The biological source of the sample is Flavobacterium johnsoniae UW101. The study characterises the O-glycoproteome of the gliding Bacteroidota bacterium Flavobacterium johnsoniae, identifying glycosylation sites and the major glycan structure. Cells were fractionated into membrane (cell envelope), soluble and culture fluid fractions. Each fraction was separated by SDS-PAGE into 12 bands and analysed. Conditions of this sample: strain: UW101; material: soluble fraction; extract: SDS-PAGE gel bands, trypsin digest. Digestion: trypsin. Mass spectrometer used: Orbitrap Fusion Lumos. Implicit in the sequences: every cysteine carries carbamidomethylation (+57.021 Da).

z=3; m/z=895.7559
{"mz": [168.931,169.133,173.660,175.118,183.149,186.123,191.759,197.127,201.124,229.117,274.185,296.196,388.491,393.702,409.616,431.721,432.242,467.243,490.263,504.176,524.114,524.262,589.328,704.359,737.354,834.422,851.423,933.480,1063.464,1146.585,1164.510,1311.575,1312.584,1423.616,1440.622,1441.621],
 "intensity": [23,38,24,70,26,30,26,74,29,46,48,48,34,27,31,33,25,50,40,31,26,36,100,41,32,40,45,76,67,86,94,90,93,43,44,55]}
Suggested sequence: VPVVGGHSEAVNVEFTN[Ammonia-loss]DFDVSEVR (75%)
Neutral mass: 2684.246 Da
Peaks accounted for: 175.118 (y1+ +R) | 274.185 (y2+ +V) | 490.263 (y4+ +SE) | 589.328 (y5+ +V) | 704.359 (y6+ +D) | 851.423 (y7+ +F) | 1063.464 (y9+ +N[Ammonia-loss]D) | 1164.510 (y10+ +T) | 1311.575 (y11+ +F) | 1440.622 (y12+ +E) | 197.127 (b2+ +VP) | 296.196 (b3+ +V) | 431.721 (b9++) | 933.480 (b10+ +A) | 467.243 (b10++) | 1146.585 (b12+ +VN) | 169.133 (a2+) | 201.124 (VE-CO internal) | 229.117 (VE internal) | 1312.584 (y11+ iso1) | 1441.621 (y12+ iso1)